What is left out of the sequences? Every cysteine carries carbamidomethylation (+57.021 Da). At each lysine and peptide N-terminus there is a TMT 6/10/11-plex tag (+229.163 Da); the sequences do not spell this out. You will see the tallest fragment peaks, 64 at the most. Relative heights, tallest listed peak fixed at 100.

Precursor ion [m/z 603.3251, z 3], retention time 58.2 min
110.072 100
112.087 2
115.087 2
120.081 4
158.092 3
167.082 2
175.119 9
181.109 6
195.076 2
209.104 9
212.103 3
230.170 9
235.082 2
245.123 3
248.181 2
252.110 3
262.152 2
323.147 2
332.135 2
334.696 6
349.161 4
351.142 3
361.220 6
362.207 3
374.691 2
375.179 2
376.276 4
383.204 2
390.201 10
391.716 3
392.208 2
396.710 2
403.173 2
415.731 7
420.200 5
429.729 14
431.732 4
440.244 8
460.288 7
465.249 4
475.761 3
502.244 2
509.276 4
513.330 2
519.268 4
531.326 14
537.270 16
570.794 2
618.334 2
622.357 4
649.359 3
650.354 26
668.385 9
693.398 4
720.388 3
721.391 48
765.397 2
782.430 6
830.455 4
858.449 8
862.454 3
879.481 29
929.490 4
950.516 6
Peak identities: imm(H) (110.07) | b4 (721.39) | y8 (879.48) | b3 (650.35) | b2 (537.27) | y5 (531.33) | b5^2 (429.73) | b1 (390.20) | y6 (668.39) | internal-AH (209.10) | cleaved tag (230.17) | y1 (175.12) | b5 (858.45) | y8^2 (440.24) | y4 (460.29) | y6^2 (334.70) | internal-AH-CO (181.11) | y9 (950.52) | y7 (782.43) | y3 (361.22) | internal-HAPN (420.20) | y8-NH3^2 (431.73) | b6 (929.49) | b6^2 (465.25) | a5 (830.46) | imm(F) (120.08) | a3 (622.36) | internal-PNH (349.16) | a2 (509.28) | a4 (693.40) | internal-PNHAV (519.27) | internal-NH (252.11) | internal-PN (212.10) | y8-NH3 (862.45) | y7^2 (391.72) | y2-NH3 (245.12) | y1-NH3 (158.09) | y9^2 (475.76) | a1 (362.21) | y2 (262.15) | internal-PNHAVV (618.33) | imm(R-NH3) (112.09) | b8^2 (570.79) | internal-NHA (323.15) | y7-NH3 (765.40) | y7-NH3^2 (383.20)
Suggested sequence: CFLAHAPNHAVVSR [confident]
Elemental formula: C77[13C]4H127N24[15N]O20S | Mass error: +1.1 ppm | Matched intensity: 91% | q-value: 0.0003 | Protein match: Serotransferrin (TF, A0ABI7XZV6) | Position in protein: 606-619 | Measured neutral mass: 1806.953 Da

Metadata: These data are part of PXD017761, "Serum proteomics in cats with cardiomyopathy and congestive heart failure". The sample derives from Felis catus. Experimental condition: material: serum. Proteins were cut into peptides with trypsin. Source instrument: Q Exactive.